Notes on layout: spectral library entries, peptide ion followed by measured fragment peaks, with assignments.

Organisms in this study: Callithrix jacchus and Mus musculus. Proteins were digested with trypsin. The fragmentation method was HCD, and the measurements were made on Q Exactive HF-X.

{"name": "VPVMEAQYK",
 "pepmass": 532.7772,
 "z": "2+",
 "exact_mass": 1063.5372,
 "peaks": [[74.060,125],[84.045,216,"immonium E-H2O"],[84.081,366,"immonium K-NH3"],[86.097,999],[87.056,99],[98.060,71],[101.071,187,"immonium Q"],[102.055,147,"immonium E"],[104.053,192,"immonium M"],[110.071,345],[120.081,341],[126.055,91],[129.102,639,"y1-H2O"],[130.086,134,"y1-NH3"],[133.031,84],[136.075,581,"immonium Y"],[143.118,133],[147.113,299,"y1"],[150.058,334],[158.092,79],[159.092,58],[169.133,596,"a2"],[171.112,197],[171.149,74],[173.092,61],[173.129,187],[175.119,492],[185.165,94],[197.128,424,"b2"],[199.180,75],[201.123,112],[204.134,98],[213.740,99],[215.138,101],[221.128,541],[233.095,375],[233.127,60],[235.090,123],[243.134,63],[249.124,118],[249.158,117],[261.091,207],[262.149,60],[263.086,103],[272.170,149],[310.175,69,"y2"],[331.208,72],[483.241,157,"y8^2"],[497.320,97],[507.734,58],[509.270,78,"y4"],[515.284,63],[543.287,57],[556.262,97],[569.229,70],[603.307,83],[630.315,58],[638.304,73],[704.378,67],[769.353,315,"y6"],[794.379,80],[799.336,61],[817.350,165],[868.419,141,"y7"]]}
Confidence: near certain

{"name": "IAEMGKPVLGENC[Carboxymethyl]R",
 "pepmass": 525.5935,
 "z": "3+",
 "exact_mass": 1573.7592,
 "peaks": [[110.071,734],[120.081,199],[129.066,71],[129.102,999],[130.086,125],[136.076,123],[141.102,60],[147.113,239],[157.097,97],[157.133,570,"a2"],[159.113,112],[169.097,64],[169.133,119],[173.092,85],[175.118,137,"y1"],[185.092,76],[185.128,370,"b2"],[185.164,62],[186.123,663],[197.127,230],[199.180,167],[201.087,186],[212.796,121],[212.820,106],[212.900,59],[214.155,108],[215.139,189],[225.099,213],[227.175,57],[248.160,60],[255.146,75],[260.196,61],[261.156,87],[272.125,84],[272.171,85],[304.188,98],[317.163,150,"int MGK"],[342.201,60],[423.165,76],[450.174,90,"y3"],[482.306,71],[515.794,78],[516.810,67],[582.380,60],[587.275,86],[595.210,61],[608.338,85],[636.237,266,"y5"],[661.332,60],[663.369,72],[667.305,57],[711.421,96],[749.323,173,"y6"],[769.380,70],[774.415,69],[808.410,97],[809.471,96],[823.320,99],[824.501,160],[880.456,70],[911.531,165],[921.512,76,"b9-H2O"],[945.443,904,"y8"],[1130.563,62,"y10"]]}
Confidence: near certain